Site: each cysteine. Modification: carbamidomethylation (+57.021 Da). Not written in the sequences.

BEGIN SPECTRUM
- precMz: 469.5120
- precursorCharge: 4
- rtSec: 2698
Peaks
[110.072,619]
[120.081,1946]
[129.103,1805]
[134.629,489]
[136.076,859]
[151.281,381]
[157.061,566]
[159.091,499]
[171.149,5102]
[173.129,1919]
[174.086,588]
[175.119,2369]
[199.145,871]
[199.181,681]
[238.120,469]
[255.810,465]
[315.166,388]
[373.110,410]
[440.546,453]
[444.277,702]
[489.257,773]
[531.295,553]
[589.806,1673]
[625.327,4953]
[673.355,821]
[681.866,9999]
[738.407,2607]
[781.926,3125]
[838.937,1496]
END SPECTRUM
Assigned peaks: 175.119 y1 +R | 489.257 y3 +WQ | 589.806 y8^2 | 625.327 y9^2 +A | 681.866 y10^2 +L | 738.407 y11^2 +I | 781.926 y12^2 +S | 838.937 y13^2 +N | 199.145 b2 +VV | 673.355 y10-NH3^2 | 171.149 a2 | 315.166 internal NSI | 120.081 imm. F | 159.091 imm. W
Candidate: VVNSILAFREKEWQR
Posterior probability: 99%
Error: +1.4 ppm | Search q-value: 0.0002 | Neutral mass: 1874.019 Da | Residues whose order the peaks leave open: F8-E12, W13-Q14

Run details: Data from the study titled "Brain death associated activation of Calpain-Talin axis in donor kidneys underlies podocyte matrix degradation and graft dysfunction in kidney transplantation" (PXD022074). Organism(s): Homo sapiens. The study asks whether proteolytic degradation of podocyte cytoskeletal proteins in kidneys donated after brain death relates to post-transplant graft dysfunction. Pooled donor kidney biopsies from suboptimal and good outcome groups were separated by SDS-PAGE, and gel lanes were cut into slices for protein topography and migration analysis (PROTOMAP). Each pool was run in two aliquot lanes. Digestion protease: trypsin. Spectrometer: Q Exactive HF.